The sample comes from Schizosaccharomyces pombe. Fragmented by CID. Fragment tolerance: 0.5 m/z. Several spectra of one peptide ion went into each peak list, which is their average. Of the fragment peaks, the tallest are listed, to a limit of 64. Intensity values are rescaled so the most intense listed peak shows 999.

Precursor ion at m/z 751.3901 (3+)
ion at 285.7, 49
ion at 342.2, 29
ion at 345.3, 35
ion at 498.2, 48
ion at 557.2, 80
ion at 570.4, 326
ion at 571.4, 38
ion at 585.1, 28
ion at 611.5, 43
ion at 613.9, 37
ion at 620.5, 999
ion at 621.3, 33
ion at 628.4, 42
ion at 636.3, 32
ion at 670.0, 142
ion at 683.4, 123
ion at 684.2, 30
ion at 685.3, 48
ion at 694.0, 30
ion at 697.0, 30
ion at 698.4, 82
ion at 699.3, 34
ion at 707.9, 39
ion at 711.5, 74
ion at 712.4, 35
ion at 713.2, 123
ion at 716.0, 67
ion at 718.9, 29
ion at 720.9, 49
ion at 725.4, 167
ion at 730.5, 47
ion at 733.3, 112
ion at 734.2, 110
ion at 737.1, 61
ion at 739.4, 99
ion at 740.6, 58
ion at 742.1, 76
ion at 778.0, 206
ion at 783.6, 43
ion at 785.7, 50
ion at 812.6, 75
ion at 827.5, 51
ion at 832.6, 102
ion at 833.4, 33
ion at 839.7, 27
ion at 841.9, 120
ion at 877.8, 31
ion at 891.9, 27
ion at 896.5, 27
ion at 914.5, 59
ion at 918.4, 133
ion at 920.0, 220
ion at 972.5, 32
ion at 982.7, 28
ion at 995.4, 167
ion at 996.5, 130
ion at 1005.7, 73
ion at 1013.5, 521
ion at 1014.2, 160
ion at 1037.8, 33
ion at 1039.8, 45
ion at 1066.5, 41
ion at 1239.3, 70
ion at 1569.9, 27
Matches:
* LENIDIESVPGSWELPQGIR (99%)
Modified residues: none; Monoisotopic mass: 2251.1485 Da
What each peak is: y3 (345.3), y5 (570.4), y5^2 (285.7), y6 (683.4), y6^2 (342.2), y7 (812.6), y11^2 (620.5), y12^2 (670.0), y13^2 (713.2), y14^2 (778.0), y16^2 (891.9), y18^2 (1005.7), b6 (698.4), b7 (827.5), b8 (914.5), b9 (1013.5), b13^2 (720.9), b15^2 (841.9), b8-H2O (896.5), b9-H2O (995.4), y5 13C (571.4), b6 13C (699.3)